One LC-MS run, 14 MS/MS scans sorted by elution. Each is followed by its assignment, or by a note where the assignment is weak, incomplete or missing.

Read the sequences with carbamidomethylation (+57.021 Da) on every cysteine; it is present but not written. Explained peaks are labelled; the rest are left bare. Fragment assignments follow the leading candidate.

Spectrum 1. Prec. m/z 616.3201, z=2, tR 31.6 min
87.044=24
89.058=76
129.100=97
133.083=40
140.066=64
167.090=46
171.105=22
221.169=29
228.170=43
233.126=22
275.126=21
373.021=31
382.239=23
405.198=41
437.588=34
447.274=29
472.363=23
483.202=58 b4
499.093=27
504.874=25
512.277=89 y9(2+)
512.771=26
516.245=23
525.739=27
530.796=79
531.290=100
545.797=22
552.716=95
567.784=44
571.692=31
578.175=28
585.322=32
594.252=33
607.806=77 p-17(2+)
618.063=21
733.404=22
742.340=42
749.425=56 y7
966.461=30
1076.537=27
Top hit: (pyro)-QPHHGILAYGR
Reliability: 60%
Competing matches: other, probability 40%

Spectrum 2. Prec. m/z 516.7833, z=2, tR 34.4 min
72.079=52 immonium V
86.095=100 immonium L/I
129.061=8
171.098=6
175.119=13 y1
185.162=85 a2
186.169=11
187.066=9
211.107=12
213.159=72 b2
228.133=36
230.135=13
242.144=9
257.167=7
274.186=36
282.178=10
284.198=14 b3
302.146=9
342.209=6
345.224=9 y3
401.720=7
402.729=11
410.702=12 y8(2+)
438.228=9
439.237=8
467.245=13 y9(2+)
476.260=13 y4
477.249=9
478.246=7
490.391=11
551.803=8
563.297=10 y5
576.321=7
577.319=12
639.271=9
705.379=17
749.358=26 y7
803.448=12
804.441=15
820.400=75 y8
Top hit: VIAGESMGIR
Reliability: 90%

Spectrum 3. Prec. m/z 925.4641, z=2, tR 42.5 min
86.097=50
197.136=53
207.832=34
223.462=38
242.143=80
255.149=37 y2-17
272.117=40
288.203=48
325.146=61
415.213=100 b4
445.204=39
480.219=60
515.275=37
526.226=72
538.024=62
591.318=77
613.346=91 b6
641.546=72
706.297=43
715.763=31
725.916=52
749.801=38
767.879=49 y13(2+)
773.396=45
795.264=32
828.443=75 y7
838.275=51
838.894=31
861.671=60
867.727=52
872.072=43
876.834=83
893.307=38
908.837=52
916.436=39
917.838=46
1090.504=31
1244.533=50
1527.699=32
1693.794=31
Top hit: VTDVVVMYDQNTGRPR
Reliability: 90%

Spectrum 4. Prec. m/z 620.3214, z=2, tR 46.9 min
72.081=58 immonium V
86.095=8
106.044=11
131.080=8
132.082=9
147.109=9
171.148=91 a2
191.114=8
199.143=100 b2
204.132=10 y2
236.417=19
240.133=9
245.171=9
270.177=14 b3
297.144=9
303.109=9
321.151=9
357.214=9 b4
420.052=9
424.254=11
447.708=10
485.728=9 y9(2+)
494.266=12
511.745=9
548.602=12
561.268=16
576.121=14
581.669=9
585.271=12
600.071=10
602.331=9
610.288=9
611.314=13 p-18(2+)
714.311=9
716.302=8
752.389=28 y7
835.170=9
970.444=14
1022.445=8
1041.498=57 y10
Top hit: VVASMFNTVSGK
Reliability: 90%

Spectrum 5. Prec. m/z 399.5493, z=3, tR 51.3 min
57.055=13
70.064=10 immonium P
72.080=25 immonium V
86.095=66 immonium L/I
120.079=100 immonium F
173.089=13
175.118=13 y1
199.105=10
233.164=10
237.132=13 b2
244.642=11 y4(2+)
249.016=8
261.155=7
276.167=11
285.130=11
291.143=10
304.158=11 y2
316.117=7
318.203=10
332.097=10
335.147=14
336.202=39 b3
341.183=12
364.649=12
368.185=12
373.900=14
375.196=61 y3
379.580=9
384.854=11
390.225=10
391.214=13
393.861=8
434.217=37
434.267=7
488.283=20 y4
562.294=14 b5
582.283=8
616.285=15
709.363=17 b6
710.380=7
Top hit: VHVPEFLAER
Reliability: 90%

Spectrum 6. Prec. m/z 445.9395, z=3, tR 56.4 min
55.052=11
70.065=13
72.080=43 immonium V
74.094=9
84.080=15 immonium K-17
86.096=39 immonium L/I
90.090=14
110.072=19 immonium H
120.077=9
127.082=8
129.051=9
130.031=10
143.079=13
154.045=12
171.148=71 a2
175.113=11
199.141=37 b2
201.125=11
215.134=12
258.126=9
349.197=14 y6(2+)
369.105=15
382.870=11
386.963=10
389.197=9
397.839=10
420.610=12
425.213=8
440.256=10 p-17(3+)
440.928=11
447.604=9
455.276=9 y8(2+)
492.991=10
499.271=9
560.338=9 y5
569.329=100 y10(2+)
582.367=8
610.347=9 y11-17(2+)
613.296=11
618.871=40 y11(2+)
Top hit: VVDLIVHIAKTQ
Reliability: 90%

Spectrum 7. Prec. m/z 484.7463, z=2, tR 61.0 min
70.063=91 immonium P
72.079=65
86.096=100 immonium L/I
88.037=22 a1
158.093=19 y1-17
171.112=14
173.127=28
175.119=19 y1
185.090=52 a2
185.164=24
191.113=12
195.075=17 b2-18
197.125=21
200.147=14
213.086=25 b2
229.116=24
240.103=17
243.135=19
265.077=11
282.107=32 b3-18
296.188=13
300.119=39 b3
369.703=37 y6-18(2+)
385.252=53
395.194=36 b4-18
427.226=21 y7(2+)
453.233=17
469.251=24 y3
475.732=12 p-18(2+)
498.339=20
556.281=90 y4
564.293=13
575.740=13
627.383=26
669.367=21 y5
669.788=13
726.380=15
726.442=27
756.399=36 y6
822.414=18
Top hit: DPSLSFFR
Reliability: 99%

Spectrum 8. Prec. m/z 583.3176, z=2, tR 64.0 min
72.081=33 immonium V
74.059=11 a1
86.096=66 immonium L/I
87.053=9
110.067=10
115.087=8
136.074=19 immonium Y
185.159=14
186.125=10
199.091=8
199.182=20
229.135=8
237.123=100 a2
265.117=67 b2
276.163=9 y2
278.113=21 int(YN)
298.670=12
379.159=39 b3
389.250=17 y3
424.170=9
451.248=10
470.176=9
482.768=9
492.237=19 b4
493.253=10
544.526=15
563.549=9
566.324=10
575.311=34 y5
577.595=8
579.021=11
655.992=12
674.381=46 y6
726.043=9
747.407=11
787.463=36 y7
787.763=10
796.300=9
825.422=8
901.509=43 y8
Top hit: TYNLVDALTR
Reliability: 99%

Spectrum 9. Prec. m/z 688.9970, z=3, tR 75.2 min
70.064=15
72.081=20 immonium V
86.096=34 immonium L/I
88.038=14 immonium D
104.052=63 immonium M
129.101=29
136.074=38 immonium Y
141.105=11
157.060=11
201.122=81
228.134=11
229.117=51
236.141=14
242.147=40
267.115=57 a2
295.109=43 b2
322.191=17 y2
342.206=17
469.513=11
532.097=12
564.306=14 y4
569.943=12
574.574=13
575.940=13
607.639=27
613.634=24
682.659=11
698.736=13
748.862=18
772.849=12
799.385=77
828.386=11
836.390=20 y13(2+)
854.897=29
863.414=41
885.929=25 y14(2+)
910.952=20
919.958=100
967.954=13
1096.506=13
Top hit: MYVQDKIEEYSDEIFR
Reliability: 90%

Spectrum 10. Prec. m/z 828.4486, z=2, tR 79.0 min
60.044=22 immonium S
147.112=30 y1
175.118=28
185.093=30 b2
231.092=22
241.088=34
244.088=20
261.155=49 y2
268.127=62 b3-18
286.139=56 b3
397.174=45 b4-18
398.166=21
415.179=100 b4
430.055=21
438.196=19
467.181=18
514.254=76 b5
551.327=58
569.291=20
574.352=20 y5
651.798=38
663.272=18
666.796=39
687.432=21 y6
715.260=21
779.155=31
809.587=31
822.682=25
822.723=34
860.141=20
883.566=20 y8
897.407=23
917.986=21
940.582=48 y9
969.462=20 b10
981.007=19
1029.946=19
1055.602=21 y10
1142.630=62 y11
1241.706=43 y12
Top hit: (ac)-AATEVSDGPVLSLINK
Reliability: 99%

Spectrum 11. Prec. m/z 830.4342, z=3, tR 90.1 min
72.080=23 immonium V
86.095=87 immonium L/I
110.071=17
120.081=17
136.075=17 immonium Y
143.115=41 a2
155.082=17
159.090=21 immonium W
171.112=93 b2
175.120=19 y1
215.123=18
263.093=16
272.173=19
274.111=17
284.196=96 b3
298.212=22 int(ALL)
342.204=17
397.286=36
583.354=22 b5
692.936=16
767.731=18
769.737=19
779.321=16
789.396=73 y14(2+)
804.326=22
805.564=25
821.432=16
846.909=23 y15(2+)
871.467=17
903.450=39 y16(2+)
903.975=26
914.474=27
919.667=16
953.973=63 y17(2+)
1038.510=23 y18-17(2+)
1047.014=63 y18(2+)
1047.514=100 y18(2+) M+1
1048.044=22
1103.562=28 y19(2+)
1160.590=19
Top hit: AVLLWTLDPAERDALLAYDSTR
Reliability: 90%

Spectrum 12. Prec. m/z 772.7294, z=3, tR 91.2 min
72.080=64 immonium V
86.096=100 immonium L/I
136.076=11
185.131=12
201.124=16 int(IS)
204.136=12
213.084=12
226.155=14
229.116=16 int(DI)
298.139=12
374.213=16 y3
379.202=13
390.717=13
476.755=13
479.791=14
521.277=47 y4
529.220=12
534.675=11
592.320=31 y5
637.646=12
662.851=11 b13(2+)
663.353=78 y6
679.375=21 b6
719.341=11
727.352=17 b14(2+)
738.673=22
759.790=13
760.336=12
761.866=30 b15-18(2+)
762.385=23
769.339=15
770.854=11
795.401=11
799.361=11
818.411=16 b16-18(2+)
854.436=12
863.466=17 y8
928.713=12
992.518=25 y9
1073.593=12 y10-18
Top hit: SHVLEISSGSDIVESIAAFAQR
Reliability: 90%

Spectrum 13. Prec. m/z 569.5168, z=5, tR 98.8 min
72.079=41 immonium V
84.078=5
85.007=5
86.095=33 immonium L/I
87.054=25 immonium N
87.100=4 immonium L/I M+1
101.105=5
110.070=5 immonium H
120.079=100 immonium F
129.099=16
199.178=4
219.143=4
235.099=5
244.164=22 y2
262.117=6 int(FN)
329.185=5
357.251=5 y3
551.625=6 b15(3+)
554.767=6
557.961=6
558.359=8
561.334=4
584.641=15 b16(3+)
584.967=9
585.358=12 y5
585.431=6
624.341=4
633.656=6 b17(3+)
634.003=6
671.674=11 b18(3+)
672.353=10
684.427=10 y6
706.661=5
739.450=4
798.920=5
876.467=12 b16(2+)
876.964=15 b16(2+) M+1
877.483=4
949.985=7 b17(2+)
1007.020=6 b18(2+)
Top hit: KVSPWHDIPLHLGDGVFNFVVEIPK
Reliability: 90%

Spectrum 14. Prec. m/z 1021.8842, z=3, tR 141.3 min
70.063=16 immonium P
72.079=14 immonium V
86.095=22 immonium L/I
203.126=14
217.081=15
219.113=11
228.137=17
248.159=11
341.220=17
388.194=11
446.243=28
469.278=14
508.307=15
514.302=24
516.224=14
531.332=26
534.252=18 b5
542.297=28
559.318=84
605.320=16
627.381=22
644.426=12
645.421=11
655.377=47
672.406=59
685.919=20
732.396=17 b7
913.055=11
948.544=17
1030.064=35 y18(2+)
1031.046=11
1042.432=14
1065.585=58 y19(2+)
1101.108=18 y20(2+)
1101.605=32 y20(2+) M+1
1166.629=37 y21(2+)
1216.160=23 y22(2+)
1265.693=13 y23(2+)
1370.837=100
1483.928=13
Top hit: GISEFVVMAADTEPLEILLHLPLLAEDK
Reliability: 60%
Competing matches: other, probability 40%

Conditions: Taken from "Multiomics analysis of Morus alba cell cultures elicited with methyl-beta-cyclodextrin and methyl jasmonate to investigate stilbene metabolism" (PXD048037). Sample species: Morus alba. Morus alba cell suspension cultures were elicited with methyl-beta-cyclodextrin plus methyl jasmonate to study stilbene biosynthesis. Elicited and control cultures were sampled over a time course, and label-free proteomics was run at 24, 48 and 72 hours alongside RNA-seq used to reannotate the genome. Sample conditions: material: suspension culture cells; extract: total protein, phenol extraction, tryptic digest. Peptides were generated by digestion with trypsin. The measurements used 6550 iFunnel Q-TOF LC/MS as the mass spectrometer and CID for fragmentation.